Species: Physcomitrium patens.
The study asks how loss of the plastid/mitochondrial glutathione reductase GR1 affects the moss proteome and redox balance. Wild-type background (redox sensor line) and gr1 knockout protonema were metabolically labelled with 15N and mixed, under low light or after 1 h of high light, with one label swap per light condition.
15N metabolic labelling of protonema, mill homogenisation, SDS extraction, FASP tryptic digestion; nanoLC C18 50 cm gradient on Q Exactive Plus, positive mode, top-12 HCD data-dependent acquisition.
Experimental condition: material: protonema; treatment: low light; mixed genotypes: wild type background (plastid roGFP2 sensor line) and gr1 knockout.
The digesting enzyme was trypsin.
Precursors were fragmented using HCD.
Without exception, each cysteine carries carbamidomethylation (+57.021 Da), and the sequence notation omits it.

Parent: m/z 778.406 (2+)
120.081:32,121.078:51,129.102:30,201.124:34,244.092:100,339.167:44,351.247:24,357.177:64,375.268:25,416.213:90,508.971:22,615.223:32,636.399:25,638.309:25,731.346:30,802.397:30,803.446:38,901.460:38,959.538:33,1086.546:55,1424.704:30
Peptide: ENLLNAVADVTPDGK, probability 99%
PTMs: none; Formula: C66H110N18O25; Matched intensity: 63%; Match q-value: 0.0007; Precursor neutral mass: 1554.797 Da; Residues whose order the peaks leave open: E1-N2, N5-A6, D9-T11, P12-K15
Marked peaks:
y1-H2O	129.102
int. VT	201.124
b2	244.092
b3-H2O	339.167
b3	357.177
y4	416.213
b6-NH3	638.309
y7	731.346
y8	802.397
y9	901.460
y11	1086.546